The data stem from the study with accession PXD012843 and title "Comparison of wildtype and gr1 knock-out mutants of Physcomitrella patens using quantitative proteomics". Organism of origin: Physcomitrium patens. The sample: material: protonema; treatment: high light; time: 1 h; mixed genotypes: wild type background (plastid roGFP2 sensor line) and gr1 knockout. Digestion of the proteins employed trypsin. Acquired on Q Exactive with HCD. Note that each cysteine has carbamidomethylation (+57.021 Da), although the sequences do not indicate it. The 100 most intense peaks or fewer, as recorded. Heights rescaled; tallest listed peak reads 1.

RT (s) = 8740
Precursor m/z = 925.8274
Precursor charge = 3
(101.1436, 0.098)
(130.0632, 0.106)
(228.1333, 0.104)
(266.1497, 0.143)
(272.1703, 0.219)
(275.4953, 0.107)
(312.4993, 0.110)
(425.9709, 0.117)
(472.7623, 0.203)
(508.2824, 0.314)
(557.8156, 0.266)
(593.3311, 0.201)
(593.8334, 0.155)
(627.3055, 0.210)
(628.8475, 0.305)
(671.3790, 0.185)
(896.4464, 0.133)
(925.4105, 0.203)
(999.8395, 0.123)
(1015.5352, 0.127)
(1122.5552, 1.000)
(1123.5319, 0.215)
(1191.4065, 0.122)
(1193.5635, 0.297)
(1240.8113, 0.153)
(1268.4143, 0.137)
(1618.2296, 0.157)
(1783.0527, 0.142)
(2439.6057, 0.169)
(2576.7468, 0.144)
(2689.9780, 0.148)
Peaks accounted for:
* 272.1703 = y2
* 627.3055 = y5
* 896.4464 = y8
* 1122.5552 = y10
* 1193.5635 = y11
* 1015.5352 = b12
* 266.1497 = APP internal
Candidate: AVAPPAPTAAPAVAAVQVAPEPTAPEEPR, probability 0.60